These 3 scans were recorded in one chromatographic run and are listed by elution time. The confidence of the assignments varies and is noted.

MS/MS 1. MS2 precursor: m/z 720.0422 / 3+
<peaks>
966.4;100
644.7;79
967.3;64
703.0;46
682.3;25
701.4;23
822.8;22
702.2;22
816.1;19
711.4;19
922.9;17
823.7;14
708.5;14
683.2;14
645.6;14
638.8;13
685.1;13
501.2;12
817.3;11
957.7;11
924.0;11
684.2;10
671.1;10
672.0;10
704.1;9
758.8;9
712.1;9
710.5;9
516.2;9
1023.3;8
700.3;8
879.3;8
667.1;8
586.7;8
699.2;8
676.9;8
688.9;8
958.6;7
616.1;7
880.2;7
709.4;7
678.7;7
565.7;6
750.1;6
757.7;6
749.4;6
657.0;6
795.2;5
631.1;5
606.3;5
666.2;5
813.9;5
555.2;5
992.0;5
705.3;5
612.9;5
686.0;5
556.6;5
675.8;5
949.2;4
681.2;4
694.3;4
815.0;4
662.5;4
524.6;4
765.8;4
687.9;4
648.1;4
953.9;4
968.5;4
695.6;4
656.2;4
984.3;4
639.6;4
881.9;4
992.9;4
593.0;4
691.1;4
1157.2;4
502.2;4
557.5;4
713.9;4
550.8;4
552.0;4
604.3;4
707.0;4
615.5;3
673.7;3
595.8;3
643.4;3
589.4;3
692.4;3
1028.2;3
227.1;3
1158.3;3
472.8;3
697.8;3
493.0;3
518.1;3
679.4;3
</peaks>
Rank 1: ILSSIEQKEEGKGNEQNVR
Match confidence: 99%
Assignments: 516.2: y4+, 501.2: y9++, 758.8: y13++, 822.8: y14++, 879.3: y15++, 586.7: y15+++, 922.9: y16++, 966.4: y17++, 644.7: y17+++, 1023.3: y18++, 682.3: y18+++, 227.1: b2+, 643.4: b6+, 700.3: b13++, 957.7: y17-H2O++

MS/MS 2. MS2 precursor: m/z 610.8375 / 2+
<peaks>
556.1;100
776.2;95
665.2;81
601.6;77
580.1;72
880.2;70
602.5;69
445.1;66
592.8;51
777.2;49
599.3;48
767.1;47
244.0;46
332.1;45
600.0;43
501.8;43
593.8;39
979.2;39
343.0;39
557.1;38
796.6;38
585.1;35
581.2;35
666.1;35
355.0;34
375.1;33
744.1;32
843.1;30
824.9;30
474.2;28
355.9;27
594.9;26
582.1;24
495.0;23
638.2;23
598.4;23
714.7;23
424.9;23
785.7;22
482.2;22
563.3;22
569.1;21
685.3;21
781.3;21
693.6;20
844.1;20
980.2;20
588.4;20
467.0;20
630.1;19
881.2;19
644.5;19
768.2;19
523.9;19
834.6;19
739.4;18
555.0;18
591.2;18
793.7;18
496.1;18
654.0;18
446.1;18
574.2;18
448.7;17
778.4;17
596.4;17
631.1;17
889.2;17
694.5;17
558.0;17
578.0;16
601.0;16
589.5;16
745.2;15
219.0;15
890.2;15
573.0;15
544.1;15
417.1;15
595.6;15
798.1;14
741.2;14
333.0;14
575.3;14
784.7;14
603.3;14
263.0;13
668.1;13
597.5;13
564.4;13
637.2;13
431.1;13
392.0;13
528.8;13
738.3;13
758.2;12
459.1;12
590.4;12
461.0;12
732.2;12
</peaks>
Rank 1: AFLLYGPPGTGK
Match confidence: 55%
Assignments: 459.1: y5+, 556.1: y6+, 776.2: y8+, 889.2: y9+, 501.8: y10++, 219.0: b2+, 332.1: b3+, 445.1: b4+, 665.2: b6+, 417.1: a4+, 601.6: prec-H2O++, 446.1: b4+ isotope, 557.1: y6+ isotope, 666.1: b6+ isotope, 777.2: y8+ isotope

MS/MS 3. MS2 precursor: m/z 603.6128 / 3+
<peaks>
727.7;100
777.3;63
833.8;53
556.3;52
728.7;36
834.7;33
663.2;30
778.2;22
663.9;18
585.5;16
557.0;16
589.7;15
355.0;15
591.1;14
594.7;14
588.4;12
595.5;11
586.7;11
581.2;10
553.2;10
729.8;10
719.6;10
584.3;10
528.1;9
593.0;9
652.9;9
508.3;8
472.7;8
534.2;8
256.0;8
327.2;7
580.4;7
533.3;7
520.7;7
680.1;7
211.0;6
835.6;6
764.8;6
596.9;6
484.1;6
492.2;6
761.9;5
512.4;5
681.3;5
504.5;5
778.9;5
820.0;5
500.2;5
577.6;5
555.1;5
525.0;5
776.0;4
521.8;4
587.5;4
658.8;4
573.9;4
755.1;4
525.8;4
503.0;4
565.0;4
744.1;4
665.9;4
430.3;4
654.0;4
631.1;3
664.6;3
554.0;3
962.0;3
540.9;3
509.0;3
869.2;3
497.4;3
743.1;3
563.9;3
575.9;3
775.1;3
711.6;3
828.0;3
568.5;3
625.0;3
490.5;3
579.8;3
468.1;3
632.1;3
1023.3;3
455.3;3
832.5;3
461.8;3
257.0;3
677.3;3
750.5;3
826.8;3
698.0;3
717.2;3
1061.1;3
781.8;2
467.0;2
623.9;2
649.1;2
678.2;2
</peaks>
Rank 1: AALVEFYAPWC[Carbamidomethyl]GHC[Carbamidomethyl]K
Match confidence: 95%
Assignments: 508.3: y8++, 589.7: y9++, 663.2: y10++, 727.7: y11++, 777.3: y12++, 833.8: y13++, 556.3: y13+++, 355.0: b4+, 472.7: y7++ or b9-H2O++

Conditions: Protease used: trypsin. Ion dissociation was performed by CID. Fragment tolerance: 0.5 m/z.